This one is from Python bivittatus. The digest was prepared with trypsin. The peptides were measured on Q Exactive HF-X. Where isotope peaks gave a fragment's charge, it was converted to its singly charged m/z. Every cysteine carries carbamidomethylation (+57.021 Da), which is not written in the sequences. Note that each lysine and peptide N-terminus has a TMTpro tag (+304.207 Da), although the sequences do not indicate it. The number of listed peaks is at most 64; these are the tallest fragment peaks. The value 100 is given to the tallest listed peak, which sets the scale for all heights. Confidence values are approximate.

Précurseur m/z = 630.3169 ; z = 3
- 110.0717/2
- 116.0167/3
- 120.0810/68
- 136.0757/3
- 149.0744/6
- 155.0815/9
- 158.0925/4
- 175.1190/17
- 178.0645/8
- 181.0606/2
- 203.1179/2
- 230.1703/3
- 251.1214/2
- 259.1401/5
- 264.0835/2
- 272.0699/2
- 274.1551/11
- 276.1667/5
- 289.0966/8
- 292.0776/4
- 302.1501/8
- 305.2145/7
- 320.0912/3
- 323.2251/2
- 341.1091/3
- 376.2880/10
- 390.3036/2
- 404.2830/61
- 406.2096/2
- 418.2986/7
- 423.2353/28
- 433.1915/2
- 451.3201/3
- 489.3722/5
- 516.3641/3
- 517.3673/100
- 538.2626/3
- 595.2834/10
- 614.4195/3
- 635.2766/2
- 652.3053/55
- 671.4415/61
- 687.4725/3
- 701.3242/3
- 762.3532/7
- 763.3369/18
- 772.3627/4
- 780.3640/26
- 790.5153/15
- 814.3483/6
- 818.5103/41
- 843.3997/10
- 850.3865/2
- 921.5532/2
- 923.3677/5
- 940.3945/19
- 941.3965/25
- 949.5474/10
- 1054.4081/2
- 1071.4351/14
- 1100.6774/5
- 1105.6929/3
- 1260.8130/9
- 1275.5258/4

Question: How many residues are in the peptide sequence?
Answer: Residue count: 14.

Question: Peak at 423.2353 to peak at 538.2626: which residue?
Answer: A difference of 115.0273 is observed; it matches aspartate (D), residue mass 115.0269.

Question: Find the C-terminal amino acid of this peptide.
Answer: Arginine, i.e. R.

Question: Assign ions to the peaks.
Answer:
imm F 120.0810
int(PG) 155.0815
y1-NH3 158.0925
y1 175.1190
y3-H2O++ 203.1179
y2-NH3 259.1401
int(MC-CO) 264.0835
y2 276.1667
int(CQ) 289.0966
int(MC) 292.0776
int(PGF) 302.1501
cleaved tag 305.2145
a1 376.2880
b1 404.2830
y3-NH3 406.2096
y3 423.2353
int(PGFM) 433.1915
a2 489.3722
b2 517.3673
y4 538.2626
y5 595.2834
b3 614.4195
y6-NH3 635.2766
y6 652.3053
b4 671.4415
y7-H2O 762.3532
y7-NH3 763.3369
y7 780.3640
a5 790.5153
b5 818.5103
a6 921.5532
y8-NH3 923.3677
y8 940.3945
b6 949.5474
y9-NH3 1054.4081
y9 1071.4351
y11 1275.5258

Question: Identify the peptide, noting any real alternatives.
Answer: VIPGFMCQGGDFTR
ID confidence: near certain, 99%

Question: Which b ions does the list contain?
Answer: b1, b2, b3, b4, b5 and b6.

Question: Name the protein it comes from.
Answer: Peptidyl-prolyl cis-trans isomerase (PPIA, A0A9F2QTF1), residues 56 to 69.